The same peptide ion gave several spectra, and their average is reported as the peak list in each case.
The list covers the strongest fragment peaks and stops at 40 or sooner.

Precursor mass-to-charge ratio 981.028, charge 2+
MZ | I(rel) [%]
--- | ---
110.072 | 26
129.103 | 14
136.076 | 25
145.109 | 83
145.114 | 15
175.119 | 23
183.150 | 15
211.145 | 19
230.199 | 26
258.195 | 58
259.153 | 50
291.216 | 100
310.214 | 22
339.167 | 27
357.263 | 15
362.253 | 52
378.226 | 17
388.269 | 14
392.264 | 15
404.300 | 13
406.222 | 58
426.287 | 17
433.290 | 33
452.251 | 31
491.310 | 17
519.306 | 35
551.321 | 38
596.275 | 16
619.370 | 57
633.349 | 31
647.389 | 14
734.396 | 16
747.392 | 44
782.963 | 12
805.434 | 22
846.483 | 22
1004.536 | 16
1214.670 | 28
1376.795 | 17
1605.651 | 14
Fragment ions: tag ion 145.109, int(PL-CO) 183.150, int(PL) 211.145, b1 259.153, y1 291.216, y2 362.253, a2 378.226, b2 406.222, y3 433.290, a3 491.310, b3 519.306, y4 619.370, b4 633.349, y5 734.396, b5 747.392, y6 805.434, y8 1004.536, y10 1214.670
Potential peptides:
#1 (+144.10)-NFINNPLAQADWAAK(+144.10) [very strong]
Modifications: an iTRAQ 4-plex tag on the N-terminus and an iTRAQ 4-plex tag on K15 | Monoisotopic mass: 1960.0410 Da | Explained intensity: 59% | Bond coverage: 12 of 14 | Order not fixed by the main ion series: P6-L7, A8-Q9

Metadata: The sample originates from Plasmodium falciparum. Fragmentation mode: HCD.